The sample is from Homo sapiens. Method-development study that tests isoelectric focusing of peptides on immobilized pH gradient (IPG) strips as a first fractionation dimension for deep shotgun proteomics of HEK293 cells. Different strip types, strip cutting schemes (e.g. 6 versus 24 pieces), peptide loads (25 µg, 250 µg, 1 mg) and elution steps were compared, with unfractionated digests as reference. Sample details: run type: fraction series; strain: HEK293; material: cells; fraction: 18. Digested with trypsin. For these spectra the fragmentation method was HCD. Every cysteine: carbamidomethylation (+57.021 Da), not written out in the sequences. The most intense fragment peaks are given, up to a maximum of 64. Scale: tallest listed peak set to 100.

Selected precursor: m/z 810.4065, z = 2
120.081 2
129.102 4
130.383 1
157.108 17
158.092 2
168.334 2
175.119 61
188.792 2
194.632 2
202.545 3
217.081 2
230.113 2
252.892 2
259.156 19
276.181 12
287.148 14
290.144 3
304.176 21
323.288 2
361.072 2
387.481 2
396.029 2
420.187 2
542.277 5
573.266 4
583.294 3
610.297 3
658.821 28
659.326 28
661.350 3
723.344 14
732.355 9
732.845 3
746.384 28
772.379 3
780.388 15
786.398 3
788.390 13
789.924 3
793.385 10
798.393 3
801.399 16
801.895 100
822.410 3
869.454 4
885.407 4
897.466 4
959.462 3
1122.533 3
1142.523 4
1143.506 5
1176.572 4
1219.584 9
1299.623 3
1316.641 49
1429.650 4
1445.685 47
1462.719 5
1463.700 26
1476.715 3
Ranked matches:
1. RFPPYHVGQTFDR (0.99)
Modified residues: none; Elemental formula: C75H106N22O19; Calculated mass: 1618.8005 Da; Precursor mass error: -1.2 ppm; Cleavages seen: 9 of 12; Protein: Y-box-binding protein 3 (YBX3, P16989); Protein positions: 236-248; Species: Homo sapiens; Measured neutral mass: 1618.798 Da; Order not shown by the fragments: G8-F11
Peak annotations:
y1 175.119
y2 290.144
y6 723.344
y7 822.410
y8 959.462
y9 1122.533
y10 1219.584
y10(2+) 610.297
y11 1316.641
y11(2+) 658.821
y12 1463.700
y12(2+) 732.355
b2 304.176
b5 661.350
b6 798.393
b7 897.466
b12 1445.685
y1-18 157.108
y1-17 158.092
y3-17 420.187
y11-17 1299.623
b2-17 287.148
b6-18 780.388
b10-18(2+) 583.294
a2 276.181
precursor-18(2+) 801.399
precursor-17(2+) 801.895
internal QT 230.113
imm. F 120.081
y11(2+)+i 659.326